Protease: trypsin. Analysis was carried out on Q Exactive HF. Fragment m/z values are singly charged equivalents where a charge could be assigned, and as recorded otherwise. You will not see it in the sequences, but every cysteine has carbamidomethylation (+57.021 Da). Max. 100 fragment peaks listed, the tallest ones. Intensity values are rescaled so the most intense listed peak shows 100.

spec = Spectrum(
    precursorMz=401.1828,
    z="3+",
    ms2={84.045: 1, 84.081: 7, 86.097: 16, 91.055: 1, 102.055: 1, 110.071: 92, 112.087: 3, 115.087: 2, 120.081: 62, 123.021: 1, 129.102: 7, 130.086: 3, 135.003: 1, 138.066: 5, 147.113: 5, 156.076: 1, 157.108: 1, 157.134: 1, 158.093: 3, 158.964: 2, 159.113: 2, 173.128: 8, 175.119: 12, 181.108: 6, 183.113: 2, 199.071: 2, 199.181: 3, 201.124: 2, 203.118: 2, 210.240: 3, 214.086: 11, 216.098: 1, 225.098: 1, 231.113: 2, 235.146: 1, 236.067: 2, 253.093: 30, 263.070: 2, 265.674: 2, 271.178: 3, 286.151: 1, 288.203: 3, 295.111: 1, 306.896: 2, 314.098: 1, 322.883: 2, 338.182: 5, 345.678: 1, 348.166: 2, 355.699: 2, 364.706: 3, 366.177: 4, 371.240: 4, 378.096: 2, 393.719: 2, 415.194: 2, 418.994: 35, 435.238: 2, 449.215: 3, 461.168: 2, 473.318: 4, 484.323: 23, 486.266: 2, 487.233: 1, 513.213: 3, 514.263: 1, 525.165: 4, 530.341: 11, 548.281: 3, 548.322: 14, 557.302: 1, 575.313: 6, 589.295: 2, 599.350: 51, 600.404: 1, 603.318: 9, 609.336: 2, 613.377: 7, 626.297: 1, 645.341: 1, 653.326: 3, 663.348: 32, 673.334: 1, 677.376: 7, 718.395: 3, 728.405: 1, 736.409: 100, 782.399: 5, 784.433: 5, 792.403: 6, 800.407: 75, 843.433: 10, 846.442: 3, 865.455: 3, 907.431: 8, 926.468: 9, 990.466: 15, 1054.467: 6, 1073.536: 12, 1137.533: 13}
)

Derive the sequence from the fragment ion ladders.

Precursor neutral mass is 1200.527 Da (m/z 401.1828, charge state 3+).

Here is the y series, read from the C-terminus and starting from water plus a proton (19.018):
y1 147.113: +128.095 = K
y? 473.318: +326.205 = a stretch of undetermined residues
y? 530.341: +57.023 = G
y? 677.376: +147.035 = M(+15.99)
y? 792.403: +115.027 = D
y? 907.431: +115.028 = D
y? 1054.467: +147.036 = M(+15.99)
Delta (MH+ - last y): 147.07 = F

b ladder as read from the N-terminus, with a proton (1.007) as the base:
b2 295.111: +294.104 = a gap that fits F + M(+15.99), or M + Y (order open)
b4 525.165: +230.054 = tentatively D + D

Result: FM(ox)DDM(ox)G{326.205}K, incomplete where a mass is shown.

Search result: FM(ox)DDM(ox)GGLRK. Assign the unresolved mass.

326.205 Da is GLR, whose residues add up to 326.207.
The whole peptide comes to 1200.527 Da, against 1200.527 measured.

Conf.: 0.99
Explained peaks: F immonium at 120.081, L/I immonium at 86.097, y9-CH4SO+ at 990.466, y5+ at 530.341, y8-CH4SO+ at 843.433, y8+ at 907.431, y6+ at 677.376, y1-H2O+ at 129.102, K-NH3 immonium at 84.081, y6-CH4SO+ at 613.377, y7+ at 792.403, y9+ at 1054.467, y1+ at 147.113, y4+ at 473.318, b4+ at 525.165, R-NH3 immonium at 112.087, y1-NH3+ at 130.086, y5++ at 265.674, b2-CH4SO+ at 231.113, b4-CH4SO+ at 461.168, y7-CH4SO+ at 728.405, b2+ at 295.111